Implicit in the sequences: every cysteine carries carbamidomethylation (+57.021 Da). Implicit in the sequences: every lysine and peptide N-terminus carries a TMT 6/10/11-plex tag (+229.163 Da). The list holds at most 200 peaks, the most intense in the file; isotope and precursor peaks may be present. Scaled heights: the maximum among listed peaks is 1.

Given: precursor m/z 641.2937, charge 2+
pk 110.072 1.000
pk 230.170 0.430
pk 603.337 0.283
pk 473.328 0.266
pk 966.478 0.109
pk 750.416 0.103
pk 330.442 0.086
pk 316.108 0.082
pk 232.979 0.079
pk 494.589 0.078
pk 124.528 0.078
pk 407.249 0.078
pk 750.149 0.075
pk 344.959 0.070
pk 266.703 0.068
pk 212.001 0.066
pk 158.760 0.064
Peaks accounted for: H immonium at 110.072, cleaved tag at 230.170, y2 at 316.108, b3 at 603.337, b4 at 750.416, b6 at 966.478
Possible sequences:
#1 LMEFSEHC (prob. 0.35)
#2 something unlisted (prob. 0.65)

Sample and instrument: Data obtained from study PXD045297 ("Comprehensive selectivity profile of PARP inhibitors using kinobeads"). This one is from Homo sapiens. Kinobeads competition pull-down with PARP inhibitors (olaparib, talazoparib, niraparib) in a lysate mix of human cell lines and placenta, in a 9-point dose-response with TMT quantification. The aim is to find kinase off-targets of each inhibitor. Proteolysis: trypsin.